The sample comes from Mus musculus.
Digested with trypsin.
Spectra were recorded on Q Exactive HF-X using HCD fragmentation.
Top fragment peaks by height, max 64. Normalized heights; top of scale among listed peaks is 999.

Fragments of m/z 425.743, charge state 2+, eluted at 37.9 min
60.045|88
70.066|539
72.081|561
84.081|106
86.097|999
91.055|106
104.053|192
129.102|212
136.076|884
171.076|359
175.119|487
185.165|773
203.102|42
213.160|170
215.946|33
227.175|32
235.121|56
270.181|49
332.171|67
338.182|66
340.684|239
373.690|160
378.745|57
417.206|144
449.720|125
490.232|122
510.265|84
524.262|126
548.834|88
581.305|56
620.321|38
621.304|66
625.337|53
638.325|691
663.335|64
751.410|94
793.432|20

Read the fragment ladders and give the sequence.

A precursor at m/z 425.743 with charge 2+ means a neutral mass of 849.471 Da.

Here is the y series, read from the C-terminus and starting from water plus a proton (19.018):
y1 175.119: +156.101 = R
y? 510.265: +335.146 = a gap (residues unknown)
y? 581.305: +71.040 = A
y? 638.325: +57.020 = G
y? 751.410: +113.085 = L/I
Whole peptide (MH+) minus the last y ion: 99.07 = V

b series read N-terminus first; origin at a proton (1.007):
b2 213.160: +212.153 = tentatively L/I + V, order unknown
b3 270.181: +57.021 = G

Sequence with mass gaps: VLGA[335.146 Da]R. Leu and Ile weigh the same, so both are written L.

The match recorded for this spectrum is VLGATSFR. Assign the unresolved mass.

335.146: TSF, 335.148 by calculation
Whole peptide: calculated 849.471 Da, measured 849.471.

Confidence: 0.99
Ion assignments:
immonium S: 60.045
immonium V: 72.081
immonium L/I: 86.097
y1: 175.119
a2: 185.165
b2: 213.160
b3: 270.181
y4: 510.265
y5: 581.305
y6-H2O: 620.321
y6-NH3: 621.304
y6: 638.325
y7: 751.410